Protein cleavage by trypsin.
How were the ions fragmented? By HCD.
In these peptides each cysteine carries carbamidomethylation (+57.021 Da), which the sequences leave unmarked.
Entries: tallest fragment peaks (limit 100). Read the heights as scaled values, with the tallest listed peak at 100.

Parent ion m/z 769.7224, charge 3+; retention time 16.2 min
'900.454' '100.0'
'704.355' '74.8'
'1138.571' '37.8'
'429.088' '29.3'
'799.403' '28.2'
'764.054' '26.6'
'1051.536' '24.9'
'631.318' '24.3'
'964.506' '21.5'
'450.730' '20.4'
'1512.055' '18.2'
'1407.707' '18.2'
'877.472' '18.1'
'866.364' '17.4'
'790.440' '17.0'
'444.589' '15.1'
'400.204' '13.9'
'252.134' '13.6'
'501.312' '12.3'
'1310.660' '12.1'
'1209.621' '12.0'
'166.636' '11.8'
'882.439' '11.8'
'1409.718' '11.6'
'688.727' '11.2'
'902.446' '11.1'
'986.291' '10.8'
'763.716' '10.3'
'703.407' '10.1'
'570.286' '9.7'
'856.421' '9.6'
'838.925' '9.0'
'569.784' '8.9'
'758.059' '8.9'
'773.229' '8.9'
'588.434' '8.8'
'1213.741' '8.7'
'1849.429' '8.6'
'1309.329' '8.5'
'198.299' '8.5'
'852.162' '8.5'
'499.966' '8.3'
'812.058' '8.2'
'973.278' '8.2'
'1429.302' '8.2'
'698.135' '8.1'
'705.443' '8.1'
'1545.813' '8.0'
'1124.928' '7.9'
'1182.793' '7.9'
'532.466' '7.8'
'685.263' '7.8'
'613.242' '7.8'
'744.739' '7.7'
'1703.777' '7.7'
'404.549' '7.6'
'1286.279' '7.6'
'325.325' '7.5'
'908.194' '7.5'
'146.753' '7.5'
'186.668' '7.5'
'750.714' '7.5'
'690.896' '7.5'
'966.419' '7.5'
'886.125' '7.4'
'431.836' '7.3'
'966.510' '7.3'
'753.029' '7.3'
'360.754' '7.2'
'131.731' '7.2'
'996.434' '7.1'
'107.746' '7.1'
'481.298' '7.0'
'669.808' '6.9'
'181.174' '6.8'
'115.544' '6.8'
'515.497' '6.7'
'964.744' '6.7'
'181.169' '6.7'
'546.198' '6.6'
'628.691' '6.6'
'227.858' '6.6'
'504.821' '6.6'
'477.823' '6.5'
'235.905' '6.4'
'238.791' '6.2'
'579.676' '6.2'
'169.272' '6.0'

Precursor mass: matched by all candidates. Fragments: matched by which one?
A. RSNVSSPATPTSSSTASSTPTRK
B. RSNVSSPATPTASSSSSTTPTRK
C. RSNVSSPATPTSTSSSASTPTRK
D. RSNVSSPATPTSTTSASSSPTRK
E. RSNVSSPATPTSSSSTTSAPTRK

The answer is RSNVSSPATPTASSSSSTTPTRK, option B. Matched b and y ions per candidate: 12 for A, 18 for B, 12 for C, 12 for D and 12 for E.

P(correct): 0.99
Peak assignments: 501.312 [y4] | 703.407 [y6] | 790.440 [y7] | 877.472 [y8] | 964.506 [y9] | 1051.536 [y10] | 1138.571 [y11] | 569.784 [y11^2+] | 1310.660 [y13] | 1407.707 [y14] | 704.355 [y14^2+] | 838.925 [y17^2+] | 882.439 [y18^2+] | 631.318 [b6] | 799.403 [b8] | 400.204 [b8^2+] | 900.454 [b9] | 450.730 [b9^2+] | 763.716 [parent-H2O^3+] | 764.054 [parent-NH3^3+] | 570.286 [y11^2+ isotope]